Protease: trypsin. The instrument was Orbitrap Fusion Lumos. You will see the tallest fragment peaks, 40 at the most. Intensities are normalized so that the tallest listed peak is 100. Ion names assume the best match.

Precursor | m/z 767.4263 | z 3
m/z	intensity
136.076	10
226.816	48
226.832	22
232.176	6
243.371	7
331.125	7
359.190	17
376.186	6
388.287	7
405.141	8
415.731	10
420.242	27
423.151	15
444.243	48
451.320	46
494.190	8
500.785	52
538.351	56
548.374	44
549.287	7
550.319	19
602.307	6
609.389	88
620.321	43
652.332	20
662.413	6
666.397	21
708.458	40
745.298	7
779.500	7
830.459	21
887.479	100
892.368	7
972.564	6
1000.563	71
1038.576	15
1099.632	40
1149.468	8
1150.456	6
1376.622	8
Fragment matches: 451.320 (y(1)), 538.351 (y(2)), 609.389 (y(3)), 708.458 (y(4)), 779.500 (y(5)), 1038.576 (y(8)), 420.242 (b(1)), 549.287 (b(2)), 620.321 (b(3)), 830.459 (b(5)), 887.479 (b(6)), 1000.563 (b(7)), 1099.632 (b(8)), 602.307 (b(3)-H2O), 972.564 (a(7)), 331.125 (GSDA internal), 423.151 (YGSD internal), 136.076 (imm. Y)
Hits:
1) (+304.21)-N(+0.98)EAPLGIVYGSDAVASK(+304.21)	confident
PTMs: a TMTpro tag on the N-terminus, deamidation on N1 and a TMTpro tag on K17
Mass error: +0.6 ppm
Intensity explained: 61%
Backbone bonds with an ion: 13 of 16
Observed mass: 2299.257 Da